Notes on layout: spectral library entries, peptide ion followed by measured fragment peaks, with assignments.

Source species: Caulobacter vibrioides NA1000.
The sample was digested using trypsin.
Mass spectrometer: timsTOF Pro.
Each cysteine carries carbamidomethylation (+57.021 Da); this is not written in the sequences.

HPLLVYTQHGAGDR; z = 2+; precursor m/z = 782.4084
211.142 / 0.039
236.122 / 0.069
324.228 / 0.045 [internal PLL]
325.218 / 0.010
330.195 / 0.027 [b3-H2O]
347.164 / 0.042 [y3]
348.206 / 0.025 [b3]
364.228 / 0.035
424.305 / 0.026
434.214 / 0.017
438.179 / 0.037
473.281 / 0.034
475.222 / 0.031 [y5]
476.213 / 0.043
515.338 / 0.030
528.277 / 0.050
532.372 / 0.023
535.765 / 0.041
558.372 / 0.025
612.287 / 0.048 [y6]
665.353 / 0.051 [y12 2+]
666.346 / 0.046
694.817 / 0.028
698.437 / 0.012
731.895 / 0.046
740.346 / 0.036 [y7]
742.256 / 0.012
747.369 / 0.048
760.404 / 0.039
774.037 / 0.045
784.886 / 0.011
784.971 / 0.022
842.407 / 0.042
944.427 / 0.015
1004.460 / 0.139 [y9]
1005.420 / 0.012
1029.627 / 0.025
1156.575 / 0.023
1329.696 / 0.019 [y12]
1330.690 / 0.030 [y12 isotope]
1426.758 / 0.259 [y13]
1545.794 / 0.471
1563.802 / 1.000 [parent]
Chance of being right: 99%

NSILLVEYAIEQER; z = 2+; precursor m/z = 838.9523
228.132 / 0.262
244.164 / 0.305
262.118 / 0.103
297.154 / 0.111 [b3-H2O]
315.166 / 0.318 [b3]
334.193 / 0.095
347.207 / 0.826
357.251 / 0.115
361.187 / 0.393
375.205 / 0.555
410.241 / 0.175 [b4-H2O]
411.219 / 0.103 [b4-NH3]
428.250 / 0.543 [b4]
432.222 / 0.205 [y3]
446.275 / 0.572
458.237 / 0.119
472.271 / 0.091
474.271 / 0.469
485.234 / 0.154
489.243 / 0.161
504.265 / 0.118
513.338 / 0.095 [a5]
523.323 / 0.142 [b5-H2O]
531.274 / 0.106
541.335 / 0.343 [b5]
546.314 / 0.142
561.283 / 0.095
573.333 / 0.160
574.297 / 0.103
585.362 / 0.159
601.318 / 0.089
602.329 / 0.458
645.289 / 0.159
645.379 / 0.116
655.339 / 0.089
673.367 / 0.616
674.352 / 0.303 [y5]
701.344 / 0.100
716.327 / 0.113
731.393 / 0.170
733.432 / 0.114
745.381 / 0.390 [y6]
758.372 / 0.222
769.445 / 0.095 [b7]
844.386 / 0.087
845.392 / 0.094
908.448 / 0.326 [y7]
944.506 / 0.381
1001.537 / 0.102
1002.533 / 0.693
1037.492 / 0.485 [y8]
1058.508 / 0.090
1072.563 / 0.739
1136.557 / 0.521 [y9]
1183.604 / 0.212
1185.608 / 0.122
1201.631 / 0.418
1249.638 / 0.293 [y10]
1300.699 / 0.158
1362.729 / 0.121 [y11]
1431.732 / 0.107
1656.885 / 0.104
1675.899 / 1.000
1679.837 / 0.091
Chance of being right: 90%